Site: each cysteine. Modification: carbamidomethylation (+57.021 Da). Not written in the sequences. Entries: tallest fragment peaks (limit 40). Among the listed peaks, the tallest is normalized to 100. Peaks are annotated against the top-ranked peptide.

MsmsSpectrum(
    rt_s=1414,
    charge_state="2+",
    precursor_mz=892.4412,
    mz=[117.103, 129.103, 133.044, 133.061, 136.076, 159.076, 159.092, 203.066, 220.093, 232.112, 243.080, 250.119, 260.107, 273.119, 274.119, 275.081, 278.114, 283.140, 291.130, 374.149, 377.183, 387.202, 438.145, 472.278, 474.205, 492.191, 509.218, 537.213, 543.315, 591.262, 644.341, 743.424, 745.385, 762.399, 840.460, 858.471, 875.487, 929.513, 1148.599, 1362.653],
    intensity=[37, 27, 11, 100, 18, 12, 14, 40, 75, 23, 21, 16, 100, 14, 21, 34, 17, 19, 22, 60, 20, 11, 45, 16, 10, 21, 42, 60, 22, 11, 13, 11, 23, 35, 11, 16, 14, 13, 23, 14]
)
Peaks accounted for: imm. C(cam) at 133.04, y1 at 133.06, imm. Y at 136.08, int AS at 159.08, imm. W at 159.09, y2-NH3 at 203.07, y2 at 220.09, a2 at 232.11, int NY-CO at 250.12, b2 at 260.11, y3-H2O at 273.12, int SW at 274.12, int CN at 275.08, int NY at 278.11, y3 at 291.13, b3 at 374.15, int NYV at 377.18, int SWI at 387.20, int CNY at 438.15, int IKQ(deam)T at 472.28, a4 at 509.22, b4 at 537.21, y7 at 762.40, y8 at 875.49, y10 at 1148.60, b11-H2O at 1362.65
First choice: VCNYVSWIKQ(deam)TIASN
Probability correct: 0.95
Theoretical neutral mass: 1782.8611 Da; Explained intensity: 77%; Bond coverage: 9 of 14; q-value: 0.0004; Protein match: Serine protease 1 (PRSS1, P00760); Measured neutral mass: 1782.868 Da; Stretches of unproven order: V1-C2, S6-W7, K9-I12

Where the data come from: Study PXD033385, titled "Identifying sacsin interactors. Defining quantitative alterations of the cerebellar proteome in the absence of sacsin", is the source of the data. Species in the dataset: Homo sapiens and Mus musculus. The sample: strain: SH-SY5Y; material: SH-SY5Y cells differentiated into neurons; genotype: SACS knockout; treatment: anti-sacsin immunoprecipitation; extract: sacsin immunoprecipitation eluate; method: Q Exactive HF. Digestion was done with trypsin. Fragmentation used: HCD.